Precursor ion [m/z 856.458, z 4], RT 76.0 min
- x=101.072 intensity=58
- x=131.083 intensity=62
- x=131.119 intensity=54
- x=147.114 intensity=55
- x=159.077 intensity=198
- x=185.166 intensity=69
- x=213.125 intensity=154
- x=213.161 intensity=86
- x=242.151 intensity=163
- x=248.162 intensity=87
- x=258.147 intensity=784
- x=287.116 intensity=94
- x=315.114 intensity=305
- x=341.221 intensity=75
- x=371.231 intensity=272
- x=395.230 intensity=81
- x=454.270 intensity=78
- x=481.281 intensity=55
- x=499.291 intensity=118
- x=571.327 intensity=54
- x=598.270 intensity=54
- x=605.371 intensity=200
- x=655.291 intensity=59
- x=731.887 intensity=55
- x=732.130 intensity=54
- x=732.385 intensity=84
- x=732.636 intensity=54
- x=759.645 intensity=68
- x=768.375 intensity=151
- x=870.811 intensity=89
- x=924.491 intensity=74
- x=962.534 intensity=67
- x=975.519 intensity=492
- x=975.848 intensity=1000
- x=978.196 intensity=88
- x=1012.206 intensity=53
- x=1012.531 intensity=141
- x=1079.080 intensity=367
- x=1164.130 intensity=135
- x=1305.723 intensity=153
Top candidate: SAVLQPGC(cam)PSVGIPHSGYVNAQLEKEVPIFTK (confidence 0.90)
PTMs: carbamidomethylation on C8
Chemical formula: C154H244N40O46S
Theoretical neutral mass: 3421.7704 Da
Residues the ladder does not order: S1-A2, P6-C8, P9-V11, G12-I13, P14-V27, P28-I29
Peaks accounted for:
- x=101.072 intensity=58 id=immonium Q
- x=131.083 intensity=62 id=a2
- x=131.119 intensity=54 id=n/a
- x=147.114 intensity=55 id=y1
- x=159.077 intensity=198 id=b2
- x=185.166 intensity=69 id=internal VL-CO
- x=213.125 intensity=154 id=n/a
- x=213.161 intensity=86 id=internal VL
- x=242.151 intensity=163 id=internal LQ
- x=248.162 intensity=87 id=y2
- x=258.147 intensity=784 id=b3
- x=287.116 intensity=94 id=n/a
- x=315.114 intensity=305 id=internal PGC(cam)
- x=341.221 intensity=75 id=internal VLQ
- x=371.231 intensity=272 id=b4
- x=395.230 intensity=81 id=y3
- x=454.270 intensity=78 id=internal KEVP
- x=481.281 intensity=55 id=b5-H2O
- x=499.291 intensity=118 id=b5
- x=571.327 intensity=54 id=n/a
- x=598.270 intensity=54 id=internal PGC(cam)PSV
- x=605.371 intensity=200 id=y5
- x=655.291 intensity=59 id=n/a
- x=731.887 intensity=55 id=n/a
- x=732.130 intensity=54 id=n/a
- x=732.385 intensity=84 id=n/a
- x=732.636 intensity=54 id=n/a
- x=759.645 intensity=68 id=n/a
- x=768.375 intensity=151 id=n/a
- x=870.811 intensity=89 id=y24 3+
- x=924.491 intensity=74 id=n/a
- x=962.534 intensity=67 id=n/a
- x=975.519 intensity=492 id=y27 3+
- x=975.848 intensity=1000 id=y27 3+ iso1
- x=978.196 intensity=88 id=n/a
- x=1012.206 intensity=53 id=n/a
- x=1012.531 intensity=141 id=n/a
- x=1079.080 intensity=367 id=y19 2+
- x=1164.130 intensity=135 id=y21 2+
- x=1305.723 intensity=153 id=y24 2+

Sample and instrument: The sample originates from Homo sapiens. Recorded for this sample: extract: whole proteome; method: triplex SILAC (light/medium/heavy), basic reversed-phase fractionation, Q Exactive; silac mix: light DMSO, medium lenalidomide 1 uM, heavy lenalidomide 10 uM; fraction: 17. Enzymatic digestion was performed using trypsin. Fragmentation = HCD.